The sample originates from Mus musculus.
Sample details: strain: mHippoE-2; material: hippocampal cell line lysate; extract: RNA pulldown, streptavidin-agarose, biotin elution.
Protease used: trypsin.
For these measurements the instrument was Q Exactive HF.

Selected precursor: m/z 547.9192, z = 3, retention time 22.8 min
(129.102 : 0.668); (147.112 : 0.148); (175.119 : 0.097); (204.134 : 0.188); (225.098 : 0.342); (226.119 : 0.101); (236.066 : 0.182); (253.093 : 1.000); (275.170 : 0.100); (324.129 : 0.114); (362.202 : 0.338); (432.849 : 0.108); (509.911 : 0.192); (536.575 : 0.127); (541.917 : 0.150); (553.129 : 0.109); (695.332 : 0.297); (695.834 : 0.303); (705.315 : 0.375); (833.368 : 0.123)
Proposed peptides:
- DHAEDKLQNNDSAGK (high, 99%)
PTMs: none; Molecular formula: C65H104N22O28; Theoretical neutral mass: 1640.7390 Da; Bonds covered: 8 of 14; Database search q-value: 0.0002; Observed mass: 1640.736 Da; Order not fixed by the main ion series: D1-H2, E4-L7, N9-D11
Fragment assignments:
- 253.093: b2
- 129.102: y1-H2O
- 705.315: y7
- 225.098: a2
- 362.202: y4
- 695.834: y13 2+ isotope
- 695.332: y13 2+
- 204.134: y2
- 541.917: prec-H2O 3+
- 147.112: y1
- 833.368: y8
- 324.129: b3
- 275.170: y3